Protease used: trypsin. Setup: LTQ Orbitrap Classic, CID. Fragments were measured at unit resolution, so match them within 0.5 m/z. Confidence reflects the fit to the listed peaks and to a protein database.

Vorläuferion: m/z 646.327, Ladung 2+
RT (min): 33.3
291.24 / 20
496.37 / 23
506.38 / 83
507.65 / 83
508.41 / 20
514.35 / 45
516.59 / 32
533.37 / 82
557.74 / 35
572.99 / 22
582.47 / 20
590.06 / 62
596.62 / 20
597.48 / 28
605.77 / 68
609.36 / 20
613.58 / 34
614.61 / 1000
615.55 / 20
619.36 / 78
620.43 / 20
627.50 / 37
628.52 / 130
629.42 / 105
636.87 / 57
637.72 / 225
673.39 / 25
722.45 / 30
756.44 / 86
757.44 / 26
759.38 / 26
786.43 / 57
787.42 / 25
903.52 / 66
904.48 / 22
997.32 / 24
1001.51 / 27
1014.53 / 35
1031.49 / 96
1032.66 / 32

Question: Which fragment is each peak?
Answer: 291.24 (y3), 506.38 (y5), 619.36 (y6), 756.44 (y7), 903.52 (y8), 1031.49 (y9), 673.39 (b5), 786.43 (b6), 1001.51 (b8), 1014.53 (y9-NH3), 620.43 (y6 M+1), 757.44 (y7 M+1), 787.42 (b6 M+1), 904.48 (y8 M+1), 1032.66 (y9 M+1)

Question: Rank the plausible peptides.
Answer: LM[Oxidation]QFHLSQSGK [99%]

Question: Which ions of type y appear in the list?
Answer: y3, y5, y6, y7, y8 and y9.

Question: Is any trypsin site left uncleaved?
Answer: No.